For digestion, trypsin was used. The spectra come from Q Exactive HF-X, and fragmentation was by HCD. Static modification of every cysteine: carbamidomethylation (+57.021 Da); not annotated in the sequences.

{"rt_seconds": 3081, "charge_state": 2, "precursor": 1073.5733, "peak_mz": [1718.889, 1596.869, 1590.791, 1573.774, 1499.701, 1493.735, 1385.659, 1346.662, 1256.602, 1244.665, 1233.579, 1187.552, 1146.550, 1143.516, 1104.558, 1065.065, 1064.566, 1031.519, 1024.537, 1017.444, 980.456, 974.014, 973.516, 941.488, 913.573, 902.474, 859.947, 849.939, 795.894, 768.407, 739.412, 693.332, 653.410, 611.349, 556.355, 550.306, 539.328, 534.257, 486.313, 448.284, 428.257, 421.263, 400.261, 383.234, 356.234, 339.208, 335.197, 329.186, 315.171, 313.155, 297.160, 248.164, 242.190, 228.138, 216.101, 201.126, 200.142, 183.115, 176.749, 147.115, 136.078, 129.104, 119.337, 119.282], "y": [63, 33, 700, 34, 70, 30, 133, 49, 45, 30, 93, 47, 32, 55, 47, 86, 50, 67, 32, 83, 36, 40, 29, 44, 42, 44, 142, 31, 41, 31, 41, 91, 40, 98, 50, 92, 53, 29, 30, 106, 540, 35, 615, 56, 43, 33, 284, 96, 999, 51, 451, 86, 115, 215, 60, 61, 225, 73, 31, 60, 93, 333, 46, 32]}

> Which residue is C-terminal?
K = lysine.

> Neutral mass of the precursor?
2145.132 Da, where the mass equals 2 times (m/z − 1.00728).

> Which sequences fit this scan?
VTNIKPFLSDEYQYISTK (confidence 99%)

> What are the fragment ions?
147.115 (y1 +K), 248.164 (y2 +T), 335.197 (y3 +S), 448.284 (y4 +I), 611.349 (y5 +Y), 739.412 (y6 +Q), 902.474 (y7 +Y), 1031.519 (y8 +E), 1146.550 (y9 +D), 1233.579 (y10 +S), 1346.662 (y11 +L), 1493.735 (y12 +F), 1590.791 (y13 +P), 795.894 (y13 2+), 1718.889 (y14 +K), 859.947 (y14 2+), 973.516 (y16 2+ +NI), 201.126 (b2 +VT), 315.171 (b3 +N), 428.257 (b4 +I), 556.355 (b5 +K), 653.410 (b6 +P), 913.573 (b8 +FL), 1244.665 (b11 +SDE), 768.407 (b13 2+ +YQ), 849.939 (b14 2+ +Y), 129.104 (y1-H2O), 1573.774 (y13-NH3), 183.115 (b2-H2O), 297.160 (b3-H2O), 539.328 (b5-NH3), 941.488 (b16-NH3 2+), 400.261 (a4), 1064.566 (parent-H2O 2+), 1065.065 (parent-NH3 2+), 200.142 (int(NI-CO)), 216.101 (int(TN)), 228.138 (int(NI)), 242.190 (int(IK)), 329.186 (int(TNI)), 356.234 (int(NIK)), 486.313 (int(IKPF)), 136.078 (imm Y), 974.014 (y16 2+ iso1)

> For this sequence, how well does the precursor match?
The m/z should be 1073.5570 in theory, so the error is +15.2 ppm.

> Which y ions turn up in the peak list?
y1, y2, y3, y4, y5, y6, y7, y8, y9, y10, y11, y12, y13, y14 and y16.

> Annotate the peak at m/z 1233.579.
m/z 1233.579 = y10; the last 10 residues (SDEYQYISTK), charge 1+.

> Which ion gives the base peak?
What appears at m/z 315.171 is b3, namely the first 3 residues (VTN), charge 1+.